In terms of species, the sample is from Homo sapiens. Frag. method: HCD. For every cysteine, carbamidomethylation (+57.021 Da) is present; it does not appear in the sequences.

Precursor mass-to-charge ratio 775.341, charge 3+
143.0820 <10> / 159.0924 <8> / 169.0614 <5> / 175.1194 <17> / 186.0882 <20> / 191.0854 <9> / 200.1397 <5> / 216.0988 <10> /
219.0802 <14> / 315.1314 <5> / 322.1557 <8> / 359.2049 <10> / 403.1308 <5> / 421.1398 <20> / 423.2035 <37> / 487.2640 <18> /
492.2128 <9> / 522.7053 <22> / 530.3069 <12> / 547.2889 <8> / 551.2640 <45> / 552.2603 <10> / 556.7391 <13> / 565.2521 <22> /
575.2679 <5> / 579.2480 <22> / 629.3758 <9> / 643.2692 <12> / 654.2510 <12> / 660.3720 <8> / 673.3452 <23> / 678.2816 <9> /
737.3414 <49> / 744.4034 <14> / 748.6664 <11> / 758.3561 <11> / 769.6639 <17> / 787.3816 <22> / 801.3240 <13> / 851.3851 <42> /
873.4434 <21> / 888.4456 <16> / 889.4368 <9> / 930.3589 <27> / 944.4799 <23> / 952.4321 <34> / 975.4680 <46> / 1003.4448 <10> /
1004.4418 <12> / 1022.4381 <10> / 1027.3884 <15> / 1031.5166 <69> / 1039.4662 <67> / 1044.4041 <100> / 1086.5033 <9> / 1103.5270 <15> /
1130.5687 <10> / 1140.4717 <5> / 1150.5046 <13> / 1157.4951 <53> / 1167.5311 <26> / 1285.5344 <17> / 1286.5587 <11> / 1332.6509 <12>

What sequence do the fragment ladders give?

Precursor m/z = 775.341, charge = 3+, neutral mass = 2323.001 Da.

y ladder from the C-terminus, baseline water + proton = 19.018:
y1 175.1194: +156.1016 = R
y2 322.1557: +147.0363 = M(+15.99)
y3 423.2035: +101.0478 = T
y4 551.2640: +128.0605 = Q
y5 737.3414: +186.0774 = W
y6 851.3851: +114.0437 = N
y7 952.4321: +101.0470 = T
y8 1039.4662: +87.0341 = S
y9 1167.5311: +128.0649 = Q
From the last y ion to the whole peptide (MH+): 1156.48 = unidentified residues

From a start of one proton (1.007), the b ions read from the N-terminal end:
b2 186.0882: +185.0809 = a gap that may be A + N, or G + Q (this step gives no order)
b3 315.1314: +129.0432 = E
b ion 654.2510: +339.1196 = unidentified residues
b ion 801.3240: +147.0730 = F
b ion 930.3589: +129.0349 = E
b ion 1044.4041: +114.0452 = N
b ion 1157.4951: +113.0910 = L/I

From these steps alone: [185.0809 Da]E[339.1196 Da]FENLQSTNWQTM[+15.9949]R. Read L as L or I.

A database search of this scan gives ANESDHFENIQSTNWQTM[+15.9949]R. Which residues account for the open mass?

185.0809: AN, 185.080 by calculation
339.1196: SDH, 339.118 by calculation
Its calculated mass is 2322.992 Da, and the precursor gives 2323.001.

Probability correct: 99%
Fragment annotation: y1 at 175.12, y2 at 322.16, y3 at 423.20, y4 at 551.26, y5 at 737.34, y6 at 851.39, y7 at 952.43, y8 at 1039.47, y9 at 1167.53, b2 at 186.09, b3 at 315.13, b6 at 654.25, b7 at 801.32, b8 at 930.36, b9 at 1044.40, b9^2 at 522.71, b10 at 1157.50, b10^2 at 579.25, y3-CH4SO at 359.20, y4-CH4SO at 487.26, y5-CH4SO at 673.35, y6-CH4SO at 787.38, y8-CH4SO at 975.47, y8-NH3 at 1022.44, y9-CH4SO at 1103.53, y9-NH3 at 1150.50, b2-NH3 at 169.06, b9-NH3 at 1027.39, b10-NH3 at 1140.47, b12-NH3^2 at 678.28, p-NH3^3 at 769.66, internal QS at 216.10, Imm-W at 159.09